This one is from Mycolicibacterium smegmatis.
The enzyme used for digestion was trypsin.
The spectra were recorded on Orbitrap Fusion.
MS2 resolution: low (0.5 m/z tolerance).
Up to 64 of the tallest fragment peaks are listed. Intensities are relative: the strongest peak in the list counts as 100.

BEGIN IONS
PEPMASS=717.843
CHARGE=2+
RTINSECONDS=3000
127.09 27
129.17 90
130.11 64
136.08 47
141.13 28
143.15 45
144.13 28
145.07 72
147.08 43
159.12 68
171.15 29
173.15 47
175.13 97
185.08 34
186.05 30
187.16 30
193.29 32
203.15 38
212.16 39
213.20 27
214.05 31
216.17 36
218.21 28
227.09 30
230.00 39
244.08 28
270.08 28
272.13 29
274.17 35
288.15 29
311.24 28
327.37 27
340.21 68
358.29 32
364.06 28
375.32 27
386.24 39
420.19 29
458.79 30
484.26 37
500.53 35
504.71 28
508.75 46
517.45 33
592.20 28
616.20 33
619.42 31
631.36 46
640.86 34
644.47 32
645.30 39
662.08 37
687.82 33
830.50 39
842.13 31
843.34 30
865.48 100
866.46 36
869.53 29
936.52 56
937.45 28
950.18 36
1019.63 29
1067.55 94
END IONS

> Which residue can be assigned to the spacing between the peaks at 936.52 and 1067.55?
Measured gap 131.03 versus residue mass 131.04: a match to methionine (M).

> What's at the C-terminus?
R, arginine.

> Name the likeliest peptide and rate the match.
GPNVMAGYLNNER
Conf.: 99%

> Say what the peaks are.
127.09: a2
136.08: Y immonium
175.13: y1
640.86: y11++
645.30: y5
865.48: y7
866.46: y7 isotope
936.52: y8
937.45: y8 isotope
1067.55: y9

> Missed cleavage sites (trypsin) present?
No missed cleavages.